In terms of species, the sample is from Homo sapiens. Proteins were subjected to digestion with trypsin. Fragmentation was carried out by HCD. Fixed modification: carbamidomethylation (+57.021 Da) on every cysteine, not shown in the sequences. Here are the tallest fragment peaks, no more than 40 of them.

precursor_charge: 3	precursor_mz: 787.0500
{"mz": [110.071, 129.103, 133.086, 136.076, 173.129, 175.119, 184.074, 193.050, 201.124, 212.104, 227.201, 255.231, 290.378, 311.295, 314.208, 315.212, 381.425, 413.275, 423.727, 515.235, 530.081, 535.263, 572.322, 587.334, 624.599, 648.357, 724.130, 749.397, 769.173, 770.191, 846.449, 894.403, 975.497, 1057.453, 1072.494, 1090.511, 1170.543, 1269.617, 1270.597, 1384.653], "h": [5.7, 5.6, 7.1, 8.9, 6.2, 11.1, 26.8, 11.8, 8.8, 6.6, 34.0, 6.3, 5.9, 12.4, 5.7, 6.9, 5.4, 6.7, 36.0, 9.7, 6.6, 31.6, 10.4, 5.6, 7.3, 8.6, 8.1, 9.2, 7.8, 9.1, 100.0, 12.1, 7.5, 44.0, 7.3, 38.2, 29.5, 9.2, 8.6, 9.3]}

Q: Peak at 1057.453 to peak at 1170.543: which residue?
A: gap=113.090; residue=leucine or isoleucine (L/I); residue mass=113.084

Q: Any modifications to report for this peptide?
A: Yes. To report: cyclisation to pyroglutamate on the N-terminus.

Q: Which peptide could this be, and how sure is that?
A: (-17.03)-QSETSIHQYLVDEPTLSWSR
Match confidence: almost certain, 99%
Close rivals: none close

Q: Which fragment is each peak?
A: 110.071 [imm(H)], 136.076 [imm(Y)], 173.129 [internal SI-CO], 175.119 [y1], 201.124 [internal SI], 423.727 [y7^2], 535.263 [y4], 648.357 [y5], 749.397 [y6], 846.449 [y7], 894.403 [b8], 975.497 [y8], 1057.453 [b9], 1072.494 [y9-H2O], 1090.511 [y9], 1170.543 [b10], 1269.617 [b11], 1384.653 [b12]

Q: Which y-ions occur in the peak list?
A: y1, y4, y5, y6, y7, y8 and y9.

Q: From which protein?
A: STE20-related kinase adapter protein beta (STRADB, Q9C0K7), residues 22 to 41.

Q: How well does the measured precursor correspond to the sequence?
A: The deviation from the calculated m/z of 787.0449 is +6.5 ppm.